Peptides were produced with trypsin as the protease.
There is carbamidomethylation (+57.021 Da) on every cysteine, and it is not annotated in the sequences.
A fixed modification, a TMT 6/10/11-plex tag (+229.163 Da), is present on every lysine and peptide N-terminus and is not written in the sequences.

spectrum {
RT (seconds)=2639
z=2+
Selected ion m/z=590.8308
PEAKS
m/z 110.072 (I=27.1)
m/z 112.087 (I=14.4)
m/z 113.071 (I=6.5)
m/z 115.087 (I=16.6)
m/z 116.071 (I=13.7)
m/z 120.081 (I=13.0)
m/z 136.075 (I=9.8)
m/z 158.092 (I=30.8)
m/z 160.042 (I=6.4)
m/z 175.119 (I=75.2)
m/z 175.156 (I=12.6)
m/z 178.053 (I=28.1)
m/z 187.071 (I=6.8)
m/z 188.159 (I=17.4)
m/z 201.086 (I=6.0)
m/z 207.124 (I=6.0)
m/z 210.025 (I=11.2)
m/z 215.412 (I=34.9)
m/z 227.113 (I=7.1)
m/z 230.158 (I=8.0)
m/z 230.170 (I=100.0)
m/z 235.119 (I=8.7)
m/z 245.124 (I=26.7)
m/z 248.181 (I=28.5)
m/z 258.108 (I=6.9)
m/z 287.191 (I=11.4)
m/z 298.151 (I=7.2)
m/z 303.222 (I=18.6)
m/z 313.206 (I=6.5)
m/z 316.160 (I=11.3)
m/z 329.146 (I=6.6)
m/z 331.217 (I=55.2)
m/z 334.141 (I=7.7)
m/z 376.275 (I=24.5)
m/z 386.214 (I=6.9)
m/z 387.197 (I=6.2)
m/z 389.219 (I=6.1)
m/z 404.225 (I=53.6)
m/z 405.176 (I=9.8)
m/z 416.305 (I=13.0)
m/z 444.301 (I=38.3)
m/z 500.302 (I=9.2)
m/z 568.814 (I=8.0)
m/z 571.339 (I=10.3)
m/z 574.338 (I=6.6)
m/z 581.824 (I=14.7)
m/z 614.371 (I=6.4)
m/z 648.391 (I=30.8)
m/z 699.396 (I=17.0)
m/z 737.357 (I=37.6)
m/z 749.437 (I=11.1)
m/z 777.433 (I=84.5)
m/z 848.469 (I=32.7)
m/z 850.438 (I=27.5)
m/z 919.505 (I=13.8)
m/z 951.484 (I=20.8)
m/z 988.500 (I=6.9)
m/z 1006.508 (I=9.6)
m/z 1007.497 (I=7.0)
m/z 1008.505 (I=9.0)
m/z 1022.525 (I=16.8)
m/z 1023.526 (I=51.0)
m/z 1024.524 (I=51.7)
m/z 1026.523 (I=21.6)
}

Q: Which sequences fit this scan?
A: TIFGEAASR [99%]

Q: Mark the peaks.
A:
175.119  y1 +R
404.225  y4 +AAS
737.357  y7 +FGE
850.438  y8 +I
331.217  b1 +T
444.301  b2 +I
648.391  b4 +FG
777.433  b5 +E
848.469  b6 +A
919.505  b7 +A
158.092  y1-17
245.124  y2-17
316.160  y3-17
386.214  y4-18
387.197  y4-17
303.222  a1
416.305  a2
749.437  a5
581.824  p-18^2+
187.071  int GE
201.086  int EA
258.108  int GEA
329.146  int GEAA
334.141  int FGE
405.176  int FGEA
112.087  imm R-17
120.081  imm F
230.170  tag ion

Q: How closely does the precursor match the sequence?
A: Taking 590.8298 as the calculated m/z, the error equals +1.7 ppm.

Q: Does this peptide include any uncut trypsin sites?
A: Zero.

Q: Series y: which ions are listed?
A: y1, y4, y7 and y8.